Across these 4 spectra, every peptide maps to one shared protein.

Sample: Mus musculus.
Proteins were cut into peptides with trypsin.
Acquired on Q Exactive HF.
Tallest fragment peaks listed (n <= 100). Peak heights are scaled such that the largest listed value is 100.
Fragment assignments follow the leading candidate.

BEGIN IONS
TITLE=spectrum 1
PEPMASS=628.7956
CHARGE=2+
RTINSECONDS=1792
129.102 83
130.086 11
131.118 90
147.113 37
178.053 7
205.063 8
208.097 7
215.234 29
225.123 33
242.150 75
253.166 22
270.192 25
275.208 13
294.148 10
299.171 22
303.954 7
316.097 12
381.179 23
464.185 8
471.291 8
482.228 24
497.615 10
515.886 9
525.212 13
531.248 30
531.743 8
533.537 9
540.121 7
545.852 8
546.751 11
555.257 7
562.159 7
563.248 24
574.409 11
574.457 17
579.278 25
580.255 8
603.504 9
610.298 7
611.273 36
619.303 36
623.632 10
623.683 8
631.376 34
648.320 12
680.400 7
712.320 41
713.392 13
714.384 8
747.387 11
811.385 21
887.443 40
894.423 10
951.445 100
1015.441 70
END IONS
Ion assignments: y1-H2O at 129.10 | y1-NH3 at 130.09 | y1 at 147.11 | b2-NH3 at 225.12 | b2 at 242.15 | y2 at 294.15 | b3 at 299.17 | y3 at 381.18 | y4 at 482.23 | y10-H2O^2 at 563.25 | y5 at 611.27 | y6-CH4SO at 648.32 | y6 at 712.32 | y7-CH4SO at 747.39 | y7 at 811.39 | y8-CH4SO at 894.42 | y9-CH4SO at 951.45 | y9 at 1015.44
Proposed sequence: LQGM(ox)VTETSM(ox)K
Probability: 99%

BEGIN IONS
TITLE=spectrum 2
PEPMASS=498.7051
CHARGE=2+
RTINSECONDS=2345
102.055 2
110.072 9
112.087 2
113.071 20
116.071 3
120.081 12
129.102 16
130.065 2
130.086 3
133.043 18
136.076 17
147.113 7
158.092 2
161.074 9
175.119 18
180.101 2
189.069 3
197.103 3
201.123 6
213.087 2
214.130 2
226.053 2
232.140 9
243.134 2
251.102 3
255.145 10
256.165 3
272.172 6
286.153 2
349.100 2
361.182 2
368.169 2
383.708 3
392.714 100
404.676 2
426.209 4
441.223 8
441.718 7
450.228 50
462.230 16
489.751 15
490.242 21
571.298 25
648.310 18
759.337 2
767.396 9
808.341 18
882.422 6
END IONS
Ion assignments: imm(E) at 102.06 | imm(R-NH3) at 112.09 | imm(C(cam)) at 133.04 | y1-NH3 at 158.09 | a2 at 161.07 | y1 at 175.12 | b2 at 189.07 | y2-H2O at 214.13 | y2 at 232.14 | b3 at 349.10 | y3 at 361.18 | y6^2 at 404.68 | y4 at 462.23 | y5 at 648.31 | y6 at 808.34
Proposed sequence: GMC(cam)WTEGR
Probability: 99%

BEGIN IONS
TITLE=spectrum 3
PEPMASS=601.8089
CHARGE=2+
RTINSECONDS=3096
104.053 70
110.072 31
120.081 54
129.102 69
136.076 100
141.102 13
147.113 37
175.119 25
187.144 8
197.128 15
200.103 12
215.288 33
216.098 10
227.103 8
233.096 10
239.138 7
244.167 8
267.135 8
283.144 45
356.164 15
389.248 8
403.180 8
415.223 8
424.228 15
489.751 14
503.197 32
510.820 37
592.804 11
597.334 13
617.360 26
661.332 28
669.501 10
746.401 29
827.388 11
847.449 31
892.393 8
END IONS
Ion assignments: imm(M) at 104.05 | y1-H2O at 129.10 | y1 at 147.11 | a2 at 197.13 | b3 at 356.16 | y3 at 389.25 | y7-H2O^2 at 415.22 | y7^2 at 424.23 | y8^2 at 489.75 | precursor-H2O^2 at 592.80 | y5 at 617.36 | y6 at 746.40 | y7 at 847.45
Proposed sequence: (pyro)-QLMTEDLNKK
Probability: 99%

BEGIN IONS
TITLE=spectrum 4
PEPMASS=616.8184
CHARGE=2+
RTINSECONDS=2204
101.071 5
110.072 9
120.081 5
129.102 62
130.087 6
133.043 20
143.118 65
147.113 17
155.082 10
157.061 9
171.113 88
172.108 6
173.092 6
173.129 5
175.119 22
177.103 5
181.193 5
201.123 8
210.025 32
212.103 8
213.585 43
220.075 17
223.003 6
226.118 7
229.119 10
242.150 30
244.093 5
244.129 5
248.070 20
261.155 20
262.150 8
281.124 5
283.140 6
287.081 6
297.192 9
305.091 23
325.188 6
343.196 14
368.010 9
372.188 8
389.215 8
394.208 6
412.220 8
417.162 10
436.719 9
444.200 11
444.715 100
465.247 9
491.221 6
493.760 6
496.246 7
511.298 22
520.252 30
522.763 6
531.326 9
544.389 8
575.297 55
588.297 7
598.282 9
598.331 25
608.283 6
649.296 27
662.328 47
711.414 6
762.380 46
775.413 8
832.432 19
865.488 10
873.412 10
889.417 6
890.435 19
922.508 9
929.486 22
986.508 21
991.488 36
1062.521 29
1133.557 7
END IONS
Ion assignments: imm(Q) at 101.07 | y1-H2O at 129.10 | y1-NH3 at 130.09 | a2 at 143.12 | y1 at 147.11 | b2 at 171.11 | b3 at 242.15 | y2-NH3 at 244.13 | y2 at 261.16 | b4-H2O at 325.19 | b4 at 343.20 | y3-NH3 at 372.19 | y3 at 389.22 | y7-H2O^2 at 436.72 | y8^2 at 496.25 | y4 at 520.25 | y9-H2O^2 at 522.76 | y5 at 649.30 | y6 at 762.38 | y7-NH3 at 873.41 | y7 at 890.44 | y8 at 991.49 | y9 at 1062.52 | y10 at 1133.56
Proposed sequence: VAATQLEMQNK
Probability: 99%
Looks chimeric with: C(cam)SGPGLSPGM(ox)VR/2 at m/z 617.29, with y1 at 175.12 | b2 at 248.07 | b3 at 305.09 | y5 at 575.30 | y6 at 662.33 | y7 at 775.41 | y8 at 832.43 | y9 at 929.49 | y10 at 986.51

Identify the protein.
Kinesin-like protein KIF23 (Kif23, E9Q5G3).

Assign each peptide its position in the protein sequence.
QLMTEDLNKK (510-519), LQGMVTETSMK (615-625), VAATQLEMQNK (634-644), GMCWTEGR (768-775).

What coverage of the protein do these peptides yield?
40 of the 953 residues, or 4%.